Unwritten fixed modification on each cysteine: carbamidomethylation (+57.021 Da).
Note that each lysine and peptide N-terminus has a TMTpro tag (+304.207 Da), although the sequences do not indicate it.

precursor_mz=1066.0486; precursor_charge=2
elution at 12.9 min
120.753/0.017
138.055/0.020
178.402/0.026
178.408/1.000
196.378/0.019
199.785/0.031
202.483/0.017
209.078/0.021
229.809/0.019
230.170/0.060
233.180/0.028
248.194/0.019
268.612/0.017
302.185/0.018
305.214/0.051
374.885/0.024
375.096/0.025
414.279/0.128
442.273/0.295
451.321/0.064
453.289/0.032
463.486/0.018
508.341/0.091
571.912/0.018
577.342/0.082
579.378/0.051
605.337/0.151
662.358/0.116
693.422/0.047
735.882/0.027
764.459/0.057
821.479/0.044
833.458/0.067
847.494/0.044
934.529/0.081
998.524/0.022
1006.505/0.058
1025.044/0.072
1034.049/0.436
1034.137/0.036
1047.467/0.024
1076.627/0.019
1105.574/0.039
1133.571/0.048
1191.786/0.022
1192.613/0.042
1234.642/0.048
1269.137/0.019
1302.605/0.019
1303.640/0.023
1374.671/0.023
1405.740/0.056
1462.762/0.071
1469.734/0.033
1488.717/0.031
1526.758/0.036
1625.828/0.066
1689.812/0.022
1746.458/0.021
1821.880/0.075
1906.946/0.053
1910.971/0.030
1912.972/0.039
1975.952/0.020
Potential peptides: {"HYGPGW(diox)VSM(ox)ANAGK": "85%"}
Modified residues: dioxidation on W6 and oxidation on M9; Calculated mass: 2130.0814 Da; Intensity explained: 50%; Bonds covered: 9 of 13; Source protein: Peptidyl-prolyl cis-trans isomerase B (PPIB, P23284); Protein's organism: Homo sapiens; Measured neutral mass: 2130.083 Da
Assigned peaks:
| m/z | ion |
|---|---|
| 305.214 | cleaved tag |
| 414.279 | a1 |
| 442.273 | b1 |
| 451.321 | y1 |
| 508.341 | y2 |
| 577.342 | a2 |
| 579.378 | y3 |
| 605.337 | b2 |
| 662.358 | b3 |
| 693.422 | y4 |
| 764.459 | y5 |
| 847.494 | y6-CH4SO |
| 934.529 | y7-CH4SO |
| 998.524 | y7 |
| 1034.049 | prec-CH4SO++ |
| 1105.574 | a7 |
| 1133.571 | b7 |
| 1303.640 | b9-CH4SO |
| 1374.671 | b10-CH4SO |
| 1405.740 | y11-CH4SO |
| 1462.762 | y12-CH4SO |
| 1469.734 | y11 |
| 1488.717 | b11-CH4SO |
| 1526.758 | y12 |
| 1625.828 | y13-CH4SO |
| 1689.812 | y13 |

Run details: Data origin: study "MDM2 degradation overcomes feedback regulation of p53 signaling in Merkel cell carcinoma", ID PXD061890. Material from Homo sapiens was analysed. The digest was prepared with trypsin. Recorded with HCD fragmentation (instrument: Orbitrap Fusion Lumos).